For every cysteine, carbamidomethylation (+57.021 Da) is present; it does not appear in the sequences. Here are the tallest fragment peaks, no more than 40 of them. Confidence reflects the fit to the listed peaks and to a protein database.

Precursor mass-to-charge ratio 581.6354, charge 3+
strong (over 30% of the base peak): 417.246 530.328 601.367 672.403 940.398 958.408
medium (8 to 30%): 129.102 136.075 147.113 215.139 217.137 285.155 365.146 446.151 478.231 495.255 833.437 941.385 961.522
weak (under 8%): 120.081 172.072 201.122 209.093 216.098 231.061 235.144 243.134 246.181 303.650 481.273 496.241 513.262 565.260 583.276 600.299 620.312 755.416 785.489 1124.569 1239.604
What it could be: {"QPSSLSQDDIAALGNVK": "99%"}
Modified residues: none | Chemical formula: C73H123N21O28 | Error: -0.2 ppm | Explained intensity: 71% | Backbone bonds with an ion: 9 of 16 | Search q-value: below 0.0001 | Precursor neutral mass: 1741.884 Da | Residues the ladder does not order: Q1-L5, Q7-D9, G14-N15
Peak labels: y7 (672.403) | y6 (601.367) | y4 (417.246) | y5 (530.328) | b9 (958.408) | b9-H2O (940.398) | y1-H2O (129.102) | internal SQDD (446.151) | b9-NH3 (941.385) | y1 (147.113) | b5-H2O (495.255) | a3 (285.155) | b6-NH3 (583.276) | b5 (513.262) | b5-NH3 (496.241) | b2-NH3 (209.093) | internal DD (231.061) | b6 (600.299) | internal GN (172.072) | internal SL (201.122) | internal SQ (216.098) | y2 (246.181) | y8 (785.489)

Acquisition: The sample originates from Streptococcus mutans serotype C. The sample: material: cytoplasmic membrane; medium: Terleckyj defined medium; genotype: sfp deletion. Digestion was done with trypsin. Acquisition instrument: Q Exactive HF.